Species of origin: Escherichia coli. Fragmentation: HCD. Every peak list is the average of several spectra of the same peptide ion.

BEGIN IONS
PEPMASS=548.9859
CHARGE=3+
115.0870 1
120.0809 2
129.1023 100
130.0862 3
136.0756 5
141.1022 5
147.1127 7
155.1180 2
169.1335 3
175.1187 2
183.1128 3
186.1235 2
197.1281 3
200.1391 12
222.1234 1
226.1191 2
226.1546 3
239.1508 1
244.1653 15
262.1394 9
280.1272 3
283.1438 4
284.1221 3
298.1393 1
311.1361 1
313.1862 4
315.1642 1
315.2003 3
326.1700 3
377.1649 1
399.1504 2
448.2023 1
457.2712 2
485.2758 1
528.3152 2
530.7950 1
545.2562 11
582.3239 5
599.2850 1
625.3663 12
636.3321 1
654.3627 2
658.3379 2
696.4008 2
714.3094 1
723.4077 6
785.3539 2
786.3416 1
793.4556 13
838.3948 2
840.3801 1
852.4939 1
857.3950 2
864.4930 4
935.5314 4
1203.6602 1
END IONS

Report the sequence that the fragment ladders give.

Since the precursor at m/z 548.9859 has charge 3+, its neutral mass is 1643.936 Da.

The y series goes from the C-terminus, and its starting value is water plus a proton (19.018):
y1 147.1127: +128.0949 = K
y2 244.1653: +97.0526 = P
y3 315.2003: +71.0350 = A
y ion 528.3152: +213.1149 = a gap consistent with G + R, or N + V
y ion 625.3663: +97.0511 = P
y ion 696.4008: +71.0345 = A
y ion 793.4556: +97.0548 = P
y ion 864.4930: +71.0374 = A
y ion 935.5314: +71.0384 = A
Step from the last y ion to MH+: 709.41 = an unread stretch

b series, N-terminal end first, starting from the mass of a proton (1.007):
b2 200.1391: +199.1318 = a gap consistent with A + K
b ion 582.3239: +382.1848 = an unread stretch
b ion 852.4939: +270.1700 = an unread stretch

Across the two ladders, b 582.3239 to the complement of y 935.5314: 128.10 = K

So far the sequence reads {199.1318}{382.1848}KAAPAP{213.1149}APK, with masses in place of the unread parts.

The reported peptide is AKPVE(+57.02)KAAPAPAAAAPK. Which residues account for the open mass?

199.1318 Da is AK, whose residues add up to 199.132.
382.1848 Da is PVE(+57.02), whose residues add up to 382.185.
213.1149 Da is AAA, whose residues add up to 213.111.
The peptide's calculated mass is 1643.936 Da.

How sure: fairly high
Other contenders: AKPVEK(+57.02)AAPAPAAAAPK | very low
Peak annotations for the first candidate: 129.1023 is y1-H2O+, 130.0862 is y1-NH3+, 147.1127 is y1+, 183.1128 is b2-NH3+, 200.1391 is b2+, 226.1546 is y2-H2O+, 244.1653 is y2+, 313.1862 is y7++, 315.2003 is y3+, 485.2758 is internal VE(+57.02)KA, 528.3152 is y6+, 582.3239 is b5+, 625.3663 is y7+, 696.4008 is y8+, 723.4077 is y15++, 793.4556 is y9+, 852.4939 is b8+, 864.4930 is y10+, 935.5314 is y11+